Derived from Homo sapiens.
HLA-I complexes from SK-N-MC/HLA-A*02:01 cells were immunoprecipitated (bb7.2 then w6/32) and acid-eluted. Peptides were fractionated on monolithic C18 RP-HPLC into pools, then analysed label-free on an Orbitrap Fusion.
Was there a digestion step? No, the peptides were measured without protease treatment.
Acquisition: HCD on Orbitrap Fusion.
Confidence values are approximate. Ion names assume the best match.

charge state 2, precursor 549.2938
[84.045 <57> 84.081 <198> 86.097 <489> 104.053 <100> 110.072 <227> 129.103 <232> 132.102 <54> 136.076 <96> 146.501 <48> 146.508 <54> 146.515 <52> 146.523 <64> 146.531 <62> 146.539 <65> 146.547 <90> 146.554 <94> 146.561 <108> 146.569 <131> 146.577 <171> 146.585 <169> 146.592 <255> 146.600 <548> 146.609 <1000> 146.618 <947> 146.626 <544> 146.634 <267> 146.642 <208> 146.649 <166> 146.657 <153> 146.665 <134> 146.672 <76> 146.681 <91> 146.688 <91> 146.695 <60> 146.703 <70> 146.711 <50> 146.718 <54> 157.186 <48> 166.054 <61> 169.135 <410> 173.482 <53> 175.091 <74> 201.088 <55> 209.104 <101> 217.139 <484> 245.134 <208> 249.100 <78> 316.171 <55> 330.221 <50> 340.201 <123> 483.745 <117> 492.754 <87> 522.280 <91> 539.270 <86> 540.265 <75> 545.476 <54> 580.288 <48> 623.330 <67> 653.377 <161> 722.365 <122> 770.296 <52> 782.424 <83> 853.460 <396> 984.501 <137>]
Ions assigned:
86.10 → Imm-L/I
217.14 → a2
853.46 → y8
110.07 → Imm-H
245.13 → b2
84.08 → Imm-K-NH3
653.38 → y6
984.50 → y9
340.20 → y3
483.75 → b9++
104.05 → Imm-M
492.75 → y9++
782.42 → y7
84.05 → Imm-E-H2O
316.17 → b3
132.10 → y1
Plausible peptides:
1) IMAEGKQHAL (prob. 0.99)
Formula: C47H80N14O14S
Calculated mass: 1096.5699 Da
Mass error: +2.9 ppm
Intensity explained: 28%
Protein: Malignant T-cell-amplified sequence 1 (MCTS1, Q9ULC4)
Position in protein: 134-143
Species: Homo sapiens